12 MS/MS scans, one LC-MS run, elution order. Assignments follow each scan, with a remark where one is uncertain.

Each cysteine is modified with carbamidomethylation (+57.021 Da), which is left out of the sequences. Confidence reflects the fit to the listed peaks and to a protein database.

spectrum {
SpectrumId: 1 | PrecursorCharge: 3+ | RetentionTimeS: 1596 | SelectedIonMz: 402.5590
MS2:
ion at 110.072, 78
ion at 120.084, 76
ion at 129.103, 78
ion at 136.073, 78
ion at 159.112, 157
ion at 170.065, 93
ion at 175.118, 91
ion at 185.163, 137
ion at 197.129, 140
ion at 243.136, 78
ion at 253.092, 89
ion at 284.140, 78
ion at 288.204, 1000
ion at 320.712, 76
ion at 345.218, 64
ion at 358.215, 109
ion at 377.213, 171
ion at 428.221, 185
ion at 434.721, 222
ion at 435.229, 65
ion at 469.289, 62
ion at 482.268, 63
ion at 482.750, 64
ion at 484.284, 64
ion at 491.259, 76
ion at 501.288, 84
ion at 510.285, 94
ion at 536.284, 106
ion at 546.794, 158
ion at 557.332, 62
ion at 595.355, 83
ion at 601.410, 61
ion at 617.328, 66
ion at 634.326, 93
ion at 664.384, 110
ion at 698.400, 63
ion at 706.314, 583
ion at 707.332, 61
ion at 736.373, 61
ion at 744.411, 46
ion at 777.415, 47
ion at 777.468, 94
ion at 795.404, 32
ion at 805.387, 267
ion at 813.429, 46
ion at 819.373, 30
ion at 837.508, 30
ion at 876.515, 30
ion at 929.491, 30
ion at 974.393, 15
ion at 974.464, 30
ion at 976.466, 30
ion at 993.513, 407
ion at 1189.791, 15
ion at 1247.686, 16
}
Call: LVYDGVRDIR - 85%
Annotated peaks: 288.204 [y2], 993.513 [y8], 546.794 [y9++], 185.163 [a2], 358.215 [y6++], 175.118 [y1], 698.400 [y6-NH3], 813.429 [y7-NH3]

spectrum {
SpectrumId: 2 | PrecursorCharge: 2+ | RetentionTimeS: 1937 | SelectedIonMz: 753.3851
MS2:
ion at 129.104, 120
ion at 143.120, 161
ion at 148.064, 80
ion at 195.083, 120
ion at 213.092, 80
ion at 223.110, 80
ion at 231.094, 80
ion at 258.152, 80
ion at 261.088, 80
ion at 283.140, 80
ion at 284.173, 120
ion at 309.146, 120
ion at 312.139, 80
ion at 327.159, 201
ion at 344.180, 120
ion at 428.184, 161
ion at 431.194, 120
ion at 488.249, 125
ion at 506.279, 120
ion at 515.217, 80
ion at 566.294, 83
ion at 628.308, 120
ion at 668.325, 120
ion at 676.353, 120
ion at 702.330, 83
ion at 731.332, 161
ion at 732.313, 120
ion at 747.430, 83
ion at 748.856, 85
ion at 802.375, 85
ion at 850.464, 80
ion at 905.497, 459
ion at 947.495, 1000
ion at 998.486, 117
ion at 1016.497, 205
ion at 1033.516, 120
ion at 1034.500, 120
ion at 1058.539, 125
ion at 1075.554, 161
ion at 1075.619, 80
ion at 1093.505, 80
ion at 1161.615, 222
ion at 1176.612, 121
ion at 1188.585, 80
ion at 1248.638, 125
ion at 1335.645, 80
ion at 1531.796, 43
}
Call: GLSSQQTQGLEMVK - 90%
Organism: Cyprinus carpio
Annotated peaks: 1161.615 [y10], 1016.497 [y9-NH3], 327.159 [b4-H2O], 143.120 [a2], 488.249 [y4-H2O], 1248.638 [y11], 668.325 [y12++], 676.353 [y6], 1033.516 [y9], 702.330 [b7], 1335.645 [y12]

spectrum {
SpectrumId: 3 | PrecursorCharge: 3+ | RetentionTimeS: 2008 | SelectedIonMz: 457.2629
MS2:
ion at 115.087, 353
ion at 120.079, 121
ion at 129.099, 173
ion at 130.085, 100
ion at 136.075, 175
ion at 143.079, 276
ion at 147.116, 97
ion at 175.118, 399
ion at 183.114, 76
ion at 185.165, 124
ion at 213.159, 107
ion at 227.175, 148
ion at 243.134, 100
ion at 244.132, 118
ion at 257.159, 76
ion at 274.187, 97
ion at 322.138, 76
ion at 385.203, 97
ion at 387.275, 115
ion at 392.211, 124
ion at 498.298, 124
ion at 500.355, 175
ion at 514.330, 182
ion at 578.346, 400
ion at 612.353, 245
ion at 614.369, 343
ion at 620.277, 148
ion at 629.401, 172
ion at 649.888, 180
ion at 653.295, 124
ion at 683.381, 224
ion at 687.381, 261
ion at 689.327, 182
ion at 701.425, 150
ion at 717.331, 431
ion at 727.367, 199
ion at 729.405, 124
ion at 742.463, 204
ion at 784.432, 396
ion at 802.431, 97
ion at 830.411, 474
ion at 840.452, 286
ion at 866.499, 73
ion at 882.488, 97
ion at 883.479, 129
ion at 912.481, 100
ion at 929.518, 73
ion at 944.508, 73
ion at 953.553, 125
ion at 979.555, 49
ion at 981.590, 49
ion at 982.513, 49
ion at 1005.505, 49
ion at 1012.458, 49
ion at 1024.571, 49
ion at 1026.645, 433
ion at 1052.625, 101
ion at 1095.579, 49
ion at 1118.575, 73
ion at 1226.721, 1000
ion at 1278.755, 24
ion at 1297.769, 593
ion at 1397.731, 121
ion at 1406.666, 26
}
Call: LDLRNAYHLVR - 65%
Annotated peaks: 175.118 [y1], 687.381 [y5], 612.353 [b5], 683.381 [b6], 136.075 [imm Y], 498.298 [b4], 387.275 [y3], 274.187 [y2], 257.159 [y2-NH3]

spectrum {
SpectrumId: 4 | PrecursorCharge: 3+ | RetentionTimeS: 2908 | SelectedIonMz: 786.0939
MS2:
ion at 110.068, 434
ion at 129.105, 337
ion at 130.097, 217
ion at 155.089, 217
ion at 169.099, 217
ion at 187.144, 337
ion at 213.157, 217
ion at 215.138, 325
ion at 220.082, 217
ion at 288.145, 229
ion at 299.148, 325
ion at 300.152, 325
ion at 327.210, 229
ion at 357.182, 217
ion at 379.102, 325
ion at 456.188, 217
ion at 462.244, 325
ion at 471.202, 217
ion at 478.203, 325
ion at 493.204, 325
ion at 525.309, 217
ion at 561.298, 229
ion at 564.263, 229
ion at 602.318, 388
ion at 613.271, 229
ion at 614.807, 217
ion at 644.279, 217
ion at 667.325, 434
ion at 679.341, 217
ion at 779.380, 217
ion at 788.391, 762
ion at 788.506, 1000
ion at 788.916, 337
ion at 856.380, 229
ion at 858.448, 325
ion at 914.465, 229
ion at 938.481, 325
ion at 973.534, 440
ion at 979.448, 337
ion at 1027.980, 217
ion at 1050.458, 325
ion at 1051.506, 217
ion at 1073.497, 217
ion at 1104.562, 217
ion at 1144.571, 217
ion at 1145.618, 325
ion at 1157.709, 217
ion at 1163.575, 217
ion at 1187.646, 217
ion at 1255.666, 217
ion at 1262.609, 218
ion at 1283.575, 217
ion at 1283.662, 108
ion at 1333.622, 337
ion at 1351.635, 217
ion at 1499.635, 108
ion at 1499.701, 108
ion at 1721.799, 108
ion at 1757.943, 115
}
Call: unassigned

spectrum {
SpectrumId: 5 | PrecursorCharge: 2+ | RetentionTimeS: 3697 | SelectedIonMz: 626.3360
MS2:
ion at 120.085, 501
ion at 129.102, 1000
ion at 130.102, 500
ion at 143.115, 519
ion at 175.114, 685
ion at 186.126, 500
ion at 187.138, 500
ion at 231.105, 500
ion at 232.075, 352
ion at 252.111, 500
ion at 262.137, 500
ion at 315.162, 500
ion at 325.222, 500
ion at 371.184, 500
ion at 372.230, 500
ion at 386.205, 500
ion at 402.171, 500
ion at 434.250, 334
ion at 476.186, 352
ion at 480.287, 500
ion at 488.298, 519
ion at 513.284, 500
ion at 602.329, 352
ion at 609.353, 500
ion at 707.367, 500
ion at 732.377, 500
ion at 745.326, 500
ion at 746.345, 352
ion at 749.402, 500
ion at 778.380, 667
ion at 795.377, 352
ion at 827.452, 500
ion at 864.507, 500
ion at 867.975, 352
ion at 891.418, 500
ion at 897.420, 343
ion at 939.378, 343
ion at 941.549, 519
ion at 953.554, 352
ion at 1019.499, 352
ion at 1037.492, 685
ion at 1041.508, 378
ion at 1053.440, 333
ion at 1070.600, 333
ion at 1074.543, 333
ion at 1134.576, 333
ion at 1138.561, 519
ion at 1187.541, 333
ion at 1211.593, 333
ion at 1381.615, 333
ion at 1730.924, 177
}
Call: not identified

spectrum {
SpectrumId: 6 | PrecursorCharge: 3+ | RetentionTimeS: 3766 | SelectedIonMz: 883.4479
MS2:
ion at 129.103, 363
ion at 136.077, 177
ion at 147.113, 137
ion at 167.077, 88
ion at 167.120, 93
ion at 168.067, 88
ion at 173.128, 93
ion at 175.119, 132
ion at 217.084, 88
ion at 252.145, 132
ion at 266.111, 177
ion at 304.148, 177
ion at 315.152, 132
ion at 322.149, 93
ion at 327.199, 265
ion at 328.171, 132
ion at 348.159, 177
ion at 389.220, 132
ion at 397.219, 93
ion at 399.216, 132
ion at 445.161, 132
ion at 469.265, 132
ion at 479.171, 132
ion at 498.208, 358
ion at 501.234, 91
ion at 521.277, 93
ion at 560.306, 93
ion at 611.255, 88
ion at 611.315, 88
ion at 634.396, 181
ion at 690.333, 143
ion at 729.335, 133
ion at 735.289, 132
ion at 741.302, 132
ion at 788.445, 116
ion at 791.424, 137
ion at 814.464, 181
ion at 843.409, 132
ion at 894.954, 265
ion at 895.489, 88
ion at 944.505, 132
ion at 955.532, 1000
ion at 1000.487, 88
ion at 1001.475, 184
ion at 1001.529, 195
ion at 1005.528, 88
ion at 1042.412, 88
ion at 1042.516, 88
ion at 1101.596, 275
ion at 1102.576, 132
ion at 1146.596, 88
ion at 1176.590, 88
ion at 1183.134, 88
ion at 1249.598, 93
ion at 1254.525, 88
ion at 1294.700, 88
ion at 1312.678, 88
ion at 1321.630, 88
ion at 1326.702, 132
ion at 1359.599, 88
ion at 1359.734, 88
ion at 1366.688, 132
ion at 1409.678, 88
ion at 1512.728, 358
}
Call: EGPYSINVLYADEEIPHSPYKVK - 90%
Annotated peaks: 955.532 [y8], 129.103 [y1-H2O], 1101.596 [y19++], 894.954 [y15++], 1001.529 [y17++], 634.396 [y5], 136.077 [imm Y], 266.111 [b3-H2O], 348.159 [internal-PYS], 147.113 [y1], 389.220 [internal-PYK], 445.161 [internal-ADEE], 469.265 [y8-H2O++], 944.505 [y16++], 1326.702 [y11]

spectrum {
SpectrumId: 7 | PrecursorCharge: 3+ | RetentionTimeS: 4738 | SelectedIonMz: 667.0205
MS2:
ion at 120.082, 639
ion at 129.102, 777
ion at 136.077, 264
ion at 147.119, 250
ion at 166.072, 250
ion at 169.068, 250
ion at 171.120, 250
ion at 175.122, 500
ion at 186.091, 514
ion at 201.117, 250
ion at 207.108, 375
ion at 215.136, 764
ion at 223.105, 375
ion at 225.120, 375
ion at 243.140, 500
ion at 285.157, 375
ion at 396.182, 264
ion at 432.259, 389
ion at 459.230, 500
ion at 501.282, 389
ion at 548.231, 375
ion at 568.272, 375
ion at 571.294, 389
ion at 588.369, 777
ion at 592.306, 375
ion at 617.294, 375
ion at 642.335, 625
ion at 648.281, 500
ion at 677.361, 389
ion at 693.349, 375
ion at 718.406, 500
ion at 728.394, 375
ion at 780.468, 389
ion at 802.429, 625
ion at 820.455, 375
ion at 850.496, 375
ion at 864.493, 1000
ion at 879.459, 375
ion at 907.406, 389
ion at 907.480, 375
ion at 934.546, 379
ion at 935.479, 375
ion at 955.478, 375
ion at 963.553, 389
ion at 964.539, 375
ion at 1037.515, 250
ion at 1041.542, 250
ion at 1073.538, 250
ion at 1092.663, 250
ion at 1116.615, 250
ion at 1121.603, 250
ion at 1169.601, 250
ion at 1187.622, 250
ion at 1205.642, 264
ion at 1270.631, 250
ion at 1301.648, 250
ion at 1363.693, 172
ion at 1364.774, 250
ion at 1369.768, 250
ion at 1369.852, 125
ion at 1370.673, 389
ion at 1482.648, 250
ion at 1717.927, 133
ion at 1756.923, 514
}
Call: none found

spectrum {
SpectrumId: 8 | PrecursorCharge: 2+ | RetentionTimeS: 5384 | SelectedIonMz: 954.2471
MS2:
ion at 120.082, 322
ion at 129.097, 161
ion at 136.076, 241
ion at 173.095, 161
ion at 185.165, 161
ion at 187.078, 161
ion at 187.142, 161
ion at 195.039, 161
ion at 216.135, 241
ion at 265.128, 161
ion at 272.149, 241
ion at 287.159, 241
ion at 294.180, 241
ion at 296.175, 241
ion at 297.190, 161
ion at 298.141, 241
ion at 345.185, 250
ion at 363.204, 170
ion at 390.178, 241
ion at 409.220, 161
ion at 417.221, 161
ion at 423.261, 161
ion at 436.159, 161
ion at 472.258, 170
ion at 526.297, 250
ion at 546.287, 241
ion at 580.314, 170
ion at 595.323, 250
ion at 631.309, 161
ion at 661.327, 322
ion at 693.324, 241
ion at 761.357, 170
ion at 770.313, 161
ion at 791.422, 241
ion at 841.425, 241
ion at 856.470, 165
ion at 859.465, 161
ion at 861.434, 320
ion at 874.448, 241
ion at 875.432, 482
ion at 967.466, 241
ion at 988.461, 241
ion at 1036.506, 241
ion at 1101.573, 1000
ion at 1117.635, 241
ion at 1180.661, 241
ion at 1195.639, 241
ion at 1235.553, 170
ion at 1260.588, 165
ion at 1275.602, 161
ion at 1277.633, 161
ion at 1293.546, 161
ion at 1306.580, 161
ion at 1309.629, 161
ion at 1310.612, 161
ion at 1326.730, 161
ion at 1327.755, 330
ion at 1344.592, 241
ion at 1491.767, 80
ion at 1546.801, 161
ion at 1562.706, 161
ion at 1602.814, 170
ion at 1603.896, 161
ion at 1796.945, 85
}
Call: not identified

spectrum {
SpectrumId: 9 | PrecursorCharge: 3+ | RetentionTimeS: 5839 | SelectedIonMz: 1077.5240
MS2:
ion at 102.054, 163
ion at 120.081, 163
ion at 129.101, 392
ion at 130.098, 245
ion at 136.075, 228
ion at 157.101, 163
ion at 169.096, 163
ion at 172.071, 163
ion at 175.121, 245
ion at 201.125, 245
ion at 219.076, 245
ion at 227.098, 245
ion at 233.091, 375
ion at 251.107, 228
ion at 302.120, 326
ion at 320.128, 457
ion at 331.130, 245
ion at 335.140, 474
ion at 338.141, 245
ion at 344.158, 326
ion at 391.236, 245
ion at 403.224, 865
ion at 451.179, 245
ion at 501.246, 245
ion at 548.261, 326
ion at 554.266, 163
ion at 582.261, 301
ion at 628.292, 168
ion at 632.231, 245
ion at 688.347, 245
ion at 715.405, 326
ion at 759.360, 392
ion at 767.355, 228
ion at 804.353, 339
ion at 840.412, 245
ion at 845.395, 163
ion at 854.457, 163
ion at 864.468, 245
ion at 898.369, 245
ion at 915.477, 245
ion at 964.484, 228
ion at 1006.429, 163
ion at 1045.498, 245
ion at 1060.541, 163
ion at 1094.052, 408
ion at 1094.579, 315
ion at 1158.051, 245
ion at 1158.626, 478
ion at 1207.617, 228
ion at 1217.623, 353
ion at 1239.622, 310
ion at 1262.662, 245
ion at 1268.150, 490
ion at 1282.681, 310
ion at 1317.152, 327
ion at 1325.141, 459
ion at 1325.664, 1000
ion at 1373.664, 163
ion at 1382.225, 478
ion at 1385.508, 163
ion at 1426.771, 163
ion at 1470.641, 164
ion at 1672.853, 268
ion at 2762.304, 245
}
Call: YSSMLNGYQMQVTGLEQQLGQLRSDLDR - 90%
Annotated peaks: 403.224 [y3], 1268.150 [y22++], 335.140 [internal-NGY], 1325.141 [y23++], 320.128 [b3-H2O], 1094.052 [y19++], 233.091 [b2-H2O], 1239.622 [y21++], 1282.681 [y11-H2O], 582.261 [b5], 175.121 [y1], 338.141 [b3], 864.468 [y15++], 898.369 [b8-H2O], 136.075 [imm Y], 251.107 [b2], 102.054 [imm E], 554.266 [a5]

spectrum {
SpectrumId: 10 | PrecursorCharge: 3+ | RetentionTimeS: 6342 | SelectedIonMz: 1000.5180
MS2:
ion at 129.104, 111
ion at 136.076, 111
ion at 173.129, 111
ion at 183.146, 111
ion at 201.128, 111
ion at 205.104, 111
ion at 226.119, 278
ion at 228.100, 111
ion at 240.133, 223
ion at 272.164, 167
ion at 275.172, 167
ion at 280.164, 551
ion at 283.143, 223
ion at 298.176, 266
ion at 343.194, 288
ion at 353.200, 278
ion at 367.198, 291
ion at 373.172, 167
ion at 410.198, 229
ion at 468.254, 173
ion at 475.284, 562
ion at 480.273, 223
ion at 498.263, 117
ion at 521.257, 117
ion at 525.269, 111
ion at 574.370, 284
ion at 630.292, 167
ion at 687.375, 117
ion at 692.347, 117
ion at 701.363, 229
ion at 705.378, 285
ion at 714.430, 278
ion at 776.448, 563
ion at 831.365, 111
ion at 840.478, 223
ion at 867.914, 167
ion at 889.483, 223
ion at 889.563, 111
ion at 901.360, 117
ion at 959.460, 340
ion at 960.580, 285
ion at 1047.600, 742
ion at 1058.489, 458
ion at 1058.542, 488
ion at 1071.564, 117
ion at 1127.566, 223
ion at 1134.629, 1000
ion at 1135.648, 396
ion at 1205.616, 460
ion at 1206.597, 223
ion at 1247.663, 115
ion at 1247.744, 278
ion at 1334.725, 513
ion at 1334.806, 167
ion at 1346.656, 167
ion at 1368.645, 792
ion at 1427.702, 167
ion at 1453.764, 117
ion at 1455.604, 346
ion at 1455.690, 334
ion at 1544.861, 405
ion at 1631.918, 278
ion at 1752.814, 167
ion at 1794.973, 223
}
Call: KISEGDASGNVFYSPISISSALAMVSLGAK - 90%
Annotated peaks: 1134.629 [y12], 1368.645 [b13], 1047.600 [y11], 776.448 [y8], 475.284 [y5], 280.164 [internal-SPI-H2O], 1334.725 [y14], 1544.861 [y16], 959.460 [b10], 1455.690 [b14], 353.200 [y7++], 1631.918 [y17], 298.176 [internal-SPI], 889.483 [y18-NH3++], 1794.973 [y18], 275.172 [y3], 867.914 [b17-H2O++], 1427.702 [y29-NH3++], 1752.814 [b17], 498.263 [b5-NH3], 687.375 [y7-H2O], 129.104 [y1-H2O], 136.076 [imm Y]

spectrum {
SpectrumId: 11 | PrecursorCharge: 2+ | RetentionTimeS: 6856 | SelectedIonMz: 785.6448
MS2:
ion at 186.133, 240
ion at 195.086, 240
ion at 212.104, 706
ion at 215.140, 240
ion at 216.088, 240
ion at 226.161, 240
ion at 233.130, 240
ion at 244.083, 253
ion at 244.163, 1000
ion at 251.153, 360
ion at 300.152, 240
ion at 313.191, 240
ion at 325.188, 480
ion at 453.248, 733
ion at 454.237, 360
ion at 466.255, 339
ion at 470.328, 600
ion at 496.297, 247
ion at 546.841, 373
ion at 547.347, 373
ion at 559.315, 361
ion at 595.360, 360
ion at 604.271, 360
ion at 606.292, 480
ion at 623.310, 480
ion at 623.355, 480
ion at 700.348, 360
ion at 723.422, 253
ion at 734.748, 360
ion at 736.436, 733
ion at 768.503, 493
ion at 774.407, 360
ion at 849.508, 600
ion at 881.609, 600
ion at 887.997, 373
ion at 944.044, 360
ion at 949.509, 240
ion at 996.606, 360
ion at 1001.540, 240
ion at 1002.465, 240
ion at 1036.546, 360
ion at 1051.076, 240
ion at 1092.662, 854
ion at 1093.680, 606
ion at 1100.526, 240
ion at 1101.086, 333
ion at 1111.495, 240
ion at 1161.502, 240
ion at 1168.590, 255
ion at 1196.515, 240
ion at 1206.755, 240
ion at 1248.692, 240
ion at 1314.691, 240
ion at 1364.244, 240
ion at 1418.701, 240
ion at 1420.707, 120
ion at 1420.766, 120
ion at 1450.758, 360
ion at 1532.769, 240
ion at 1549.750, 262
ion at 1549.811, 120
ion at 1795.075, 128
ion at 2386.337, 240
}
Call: no reliable match

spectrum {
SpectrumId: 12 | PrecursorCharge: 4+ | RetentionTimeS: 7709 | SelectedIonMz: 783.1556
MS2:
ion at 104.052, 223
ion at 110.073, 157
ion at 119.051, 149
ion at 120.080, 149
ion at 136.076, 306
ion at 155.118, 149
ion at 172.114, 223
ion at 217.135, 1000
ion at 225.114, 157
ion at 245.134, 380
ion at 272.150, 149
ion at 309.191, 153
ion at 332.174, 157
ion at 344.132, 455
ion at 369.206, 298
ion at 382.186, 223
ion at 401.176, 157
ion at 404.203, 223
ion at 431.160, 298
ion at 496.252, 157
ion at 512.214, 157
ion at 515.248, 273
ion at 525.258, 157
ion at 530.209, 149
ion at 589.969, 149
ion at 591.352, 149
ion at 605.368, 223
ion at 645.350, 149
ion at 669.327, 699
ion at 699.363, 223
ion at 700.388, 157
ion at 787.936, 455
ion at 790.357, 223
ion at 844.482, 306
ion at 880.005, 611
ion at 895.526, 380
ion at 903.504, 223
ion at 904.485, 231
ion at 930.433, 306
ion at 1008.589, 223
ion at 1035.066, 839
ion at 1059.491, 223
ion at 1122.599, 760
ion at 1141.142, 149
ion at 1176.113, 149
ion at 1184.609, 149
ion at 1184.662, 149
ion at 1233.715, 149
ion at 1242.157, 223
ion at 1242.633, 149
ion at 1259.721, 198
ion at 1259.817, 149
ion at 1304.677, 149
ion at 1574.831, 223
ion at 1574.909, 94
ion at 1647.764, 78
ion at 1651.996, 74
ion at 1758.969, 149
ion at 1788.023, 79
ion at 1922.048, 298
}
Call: MLSSPMDSVLFYAITTLHNLLLHQEGAK - 90%
Annotated peaks: 217.135 [a2], 1035.066 [y18++], 669.327 [y6], 880.005 [y16++], 787.936 [y14++], 245.134 [b2], 136.076 [imm Y], 844.482 [y15++], 431.160 [internal-SPMD], 1922.048 [y17], 515.248 [y5-NH3], 904.485 [y24+++], 104.052 [imm M], 1008.589 [y9], 1242.157 [y22++], 110.073 [imm H], 120.080 [imm F], 1141.142 [y20++], 1184.662 [y21++], 1758.969 [y16]

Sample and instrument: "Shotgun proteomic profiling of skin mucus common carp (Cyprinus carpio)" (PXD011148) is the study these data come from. Taxon: Cyprinus carpio. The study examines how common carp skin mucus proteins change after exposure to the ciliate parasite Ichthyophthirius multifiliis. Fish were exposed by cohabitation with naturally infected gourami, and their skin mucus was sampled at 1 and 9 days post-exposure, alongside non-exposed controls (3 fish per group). Cleavage enzyme: trypsin. The peptides were measured on TripleTOF 5600.